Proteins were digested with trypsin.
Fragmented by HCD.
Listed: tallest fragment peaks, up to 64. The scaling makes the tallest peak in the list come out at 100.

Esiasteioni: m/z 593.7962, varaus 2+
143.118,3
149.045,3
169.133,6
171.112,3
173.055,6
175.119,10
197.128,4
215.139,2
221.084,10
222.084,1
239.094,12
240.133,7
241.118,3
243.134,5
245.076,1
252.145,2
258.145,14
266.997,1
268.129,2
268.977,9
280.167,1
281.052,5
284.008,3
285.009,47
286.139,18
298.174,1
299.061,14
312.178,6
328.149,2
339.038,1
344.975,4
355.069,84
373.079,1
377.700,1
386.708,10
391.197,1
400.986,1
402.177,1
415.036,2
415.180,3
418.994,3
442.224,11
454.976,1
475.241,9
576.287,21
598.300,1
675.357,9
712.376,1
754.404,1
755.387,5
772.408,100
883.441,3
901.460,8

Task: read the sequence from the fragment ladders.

Precursor neutral mass is 1185.578 Da (m/z 593.7962, charge state 2+).

Starting from water plus a proton (19.018), the y series reads from the C-terminus:
y1 175.119: +156.101 = R
y2 312.178: +137.059 = H
y3 475.241: +163.063 = Y
y4 576.287: +101.046 = T
y5 675.357: +99.070 = V
y6 772.408: +97.051 = P
y7 901.460: +129.052 = E
Whole peptide (MH+) minus the last y ion: 285.13 = a gap consistent with E + R

b-ion ladder, read starting at the N-terminus, from a single proton (1.007):
b2 173.055: +172.048 = a gap consistent with D + G
b3 286.139: +113.084 = L/I
b4 415.180: +129.041 = E

Sequence with mass gaps: [172.048 Da]LEPVTYHR. Each L may be isoleucine.

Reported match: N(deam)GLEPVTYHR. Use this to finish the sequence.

172.048 Da is N(deam)G, whose residues add up to 172.048.
The whole peptide comes to 1185.578 Da, against 1185.578 measured.

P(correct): 99%
Peak annotations: 143.118 [int(GL-CO)]; 169.133 [int(PV-CO)]; 171.112 [int(GL)]; 173.055 [b2]; 175.119 [y1]; 197.128 [int(PV)]; 215.139 [int(LE-CO)]; 243.134 [int(LE)]; 258.145 [a3]; 268.129 [b3-H2O]; 280.167 [int(PVT-H2O)]; 286.139 [b3]; 298.174 [int(PVT)]; 312.178 [y2]; 377.700 [y6-H2O++]; 386.708 [y6++]; 402.177 [int(TYH)]; 415.180 [b4]; 442.224 [y7-H2O++]; 475.241 [y3]; 576.287 [y4]; 598.300 [int(PVTYH)]; 675.357 [y5]; 754.404 [y6-H2O]; 755.387 [y6-NH3]; 772.408 [y6]; 883.441 [y7-H2O]; 901.460 [y7]